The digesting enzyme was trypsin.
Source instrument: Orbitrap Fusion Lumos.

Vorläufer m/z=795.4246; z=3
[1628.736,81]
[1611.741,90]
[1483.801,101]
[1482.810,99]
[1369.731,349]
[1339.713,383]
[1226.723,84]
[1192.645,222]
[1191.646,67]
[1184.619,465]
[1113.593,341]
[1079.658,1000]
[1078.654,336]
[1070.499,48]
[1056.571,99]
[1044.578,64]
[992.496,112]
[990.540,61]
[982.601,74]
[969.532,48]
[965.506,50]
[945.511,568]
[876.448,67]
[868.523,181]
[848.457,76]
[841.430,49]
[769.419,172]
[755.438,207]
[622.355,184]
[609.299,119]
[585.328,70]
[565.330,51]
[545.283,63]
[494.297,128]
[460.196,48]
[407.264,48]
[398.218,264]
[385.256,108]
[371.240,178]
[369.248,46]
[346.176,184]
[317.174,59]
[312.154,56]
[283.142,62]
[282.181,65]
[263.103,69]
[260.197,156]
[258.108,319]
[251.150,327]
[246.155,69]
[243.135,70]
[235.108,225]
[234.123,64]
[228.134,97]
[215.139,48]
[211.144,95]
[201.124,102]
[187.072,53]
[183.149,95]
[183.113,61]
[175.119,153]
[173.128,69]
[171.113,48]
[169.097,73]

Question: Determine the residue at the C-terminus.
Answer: K (lysine).

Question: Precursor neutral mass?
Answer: 2383.252 Da, found by subtracting 1.00728 from the m/z and multiplying the difference by 3.

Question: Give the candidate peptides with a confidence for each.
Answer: AADFGNLNVLK[+57.0215]AGSSLFGASFLK
Certainty: very likely, 90%

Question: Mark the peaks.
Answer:
260.197 → y2
407.264 → y3
494.297 → y4
565.330 → y5
622.355 → y6
769.419 → y7
969.532 → y9
1056.571 → y10
1113.593 → y11
1184.619 → y12
1369.731 → y13
1482.810 → y14
848.457 → y16++
990.540 → y19++
258.108 → b3
1483.801 → y14 M+1

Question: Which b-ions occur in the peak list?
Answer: b3.